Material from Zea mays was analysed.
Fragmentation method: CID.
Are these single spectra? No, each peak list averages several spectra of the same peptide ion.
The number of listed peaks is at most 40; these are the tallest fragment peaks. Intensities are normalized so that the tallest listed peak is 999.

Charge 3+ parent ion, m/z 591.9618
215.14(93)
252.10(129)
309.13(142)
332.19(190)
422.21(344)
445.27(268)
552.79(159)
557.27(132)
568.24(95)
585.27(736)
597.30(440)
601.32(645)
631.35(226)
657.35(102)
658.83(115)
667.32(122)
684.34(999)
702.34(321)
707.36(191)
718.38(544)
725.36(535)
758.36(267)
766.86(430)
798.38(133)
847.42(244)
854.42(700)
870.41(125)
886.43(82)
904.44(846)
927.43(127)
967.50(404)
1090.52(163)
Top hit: NHGIYVWGESWINAK [almost certain]
Modifications: none
Chemical formula: C83H116N22O22
Bond coverage: 11 of 14
Source protein: Probable bifunctional methylthioribulose-1-phosphate dehydratase/enolase-phosphatase E1 (B4G0F3)
Location: 206-220
Protein's organism: Zea mays
Stretches of unproven order: N1-H2, N13-K15
Ions assigned: {"684.34": "b6", "904.44": "y8", "585.27": "b5", "718.38": "y6", "422.21": "b4", "445.27": "y4", "847.42": "y7", "631.35": "y5", "332.19": "y3", "1090.52": "y9", "309.13": "b3", "557.27": "a5", "252.10": "b2", "927.43": "b8", "870.41": "b7", "667.32": "b6-17", "568.24": "b5-17", "886.43": "y8-18"}